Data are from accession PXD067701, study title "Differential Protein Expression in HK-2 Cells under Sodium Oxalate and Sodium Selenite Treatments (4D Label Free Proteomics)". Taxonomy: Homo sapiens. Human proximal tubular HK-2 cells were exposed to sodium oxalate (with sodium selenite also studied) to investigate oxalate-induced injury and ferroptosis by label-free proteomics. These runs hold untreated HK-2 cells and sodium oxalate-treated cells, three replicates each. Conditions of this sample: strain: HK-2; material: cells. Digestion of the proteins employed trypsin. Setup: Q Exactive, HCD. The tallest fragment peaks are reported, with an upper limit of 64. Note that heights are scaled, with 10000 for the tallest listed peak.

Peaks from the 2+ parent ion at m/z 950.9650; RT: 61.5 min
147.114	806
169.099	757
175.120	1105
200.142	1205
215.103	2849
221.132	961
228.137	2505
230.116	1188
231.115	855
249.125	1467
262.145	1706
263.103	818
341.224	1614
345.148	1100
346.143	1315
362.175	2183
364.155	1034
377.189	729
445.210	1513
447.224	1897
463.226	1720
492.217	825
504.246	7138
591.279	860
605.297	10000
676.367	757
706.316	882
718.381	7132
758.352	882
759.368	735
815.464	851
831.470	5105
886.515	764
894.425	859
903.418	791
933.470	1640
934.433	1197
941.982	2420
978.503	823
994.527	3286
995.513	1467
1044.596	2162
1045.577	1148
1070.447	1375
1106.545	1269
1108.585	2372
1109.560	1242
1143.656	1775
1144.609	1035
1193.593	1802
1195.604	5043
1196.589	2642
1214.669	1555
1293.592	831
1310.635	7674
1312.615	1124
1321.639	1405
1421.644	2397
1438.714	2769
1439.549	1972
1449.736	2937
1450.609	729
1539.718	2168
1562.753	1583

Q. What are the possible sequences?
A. VDFTQDSNYLLTGGQDK, 0.99

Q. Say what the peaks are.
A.
147.114	y1
262.145	y2
447.224	y4
504.246	y5
605.297	y6
718.381	y7
831.470	y8
994.527	y9
1108.585	y10
1195.604	y11
1310.635	y12
1438.714	y13
1539.718	y14
215.103	b2
362.175	b3
463.226	b4
591.279	b5
706.316	b6
1070.447	b9
1293.592	y12-17
1421.644	y13-17
445.210	b4-18
221.132	int. FT-28
230.116	int. TQ
231.115	int. FT-18
249.125	int. FT
346.143	int. DFT-18
364.155	int. DFT
492.217	int. DFTQ